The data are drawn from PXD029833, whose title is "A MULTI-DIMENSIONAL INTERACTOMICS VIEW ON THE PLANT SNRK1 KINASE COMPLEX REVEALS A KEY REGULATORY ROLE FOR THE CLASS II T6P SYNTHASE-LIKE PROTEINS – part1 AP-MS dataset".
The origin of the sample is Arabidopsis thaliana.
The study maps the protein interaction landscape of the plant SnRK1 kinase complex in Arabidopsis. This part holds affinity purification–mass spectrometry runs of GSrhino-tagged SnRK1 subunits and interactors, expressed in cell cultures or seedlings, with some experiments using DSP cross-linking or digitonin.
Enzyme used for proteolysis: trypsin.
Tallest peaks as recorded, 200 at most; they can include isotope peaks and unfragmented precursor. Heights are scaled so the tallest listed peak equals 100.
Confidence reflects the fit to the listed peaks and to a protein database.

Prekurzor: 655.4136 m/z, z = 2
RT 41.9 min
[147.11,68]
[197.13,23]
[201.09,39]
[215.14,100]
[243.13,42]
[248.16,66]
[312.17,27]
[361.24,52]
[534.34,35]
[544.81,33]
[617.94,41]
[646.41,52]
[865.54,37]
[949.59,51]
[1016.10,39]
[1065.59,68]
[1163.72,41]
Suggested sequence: EILIRNPLLTK
Match probability: 90%
Modified residues: none | Theoretical neutral mass: 1308.8129 Da | Precursor error: -0.2 ppm | Explained intensity: 54% | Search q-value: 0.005 | Precursor neutral mass: 1308.813 Da
Peak assignments: 215.14 = a2, 243.13 = b2, 248.16 = y2, 361.24 = y3, 534.34 = y9++, 646.41 = p-H2O++, 949.59 = b8, 1163.72 = b10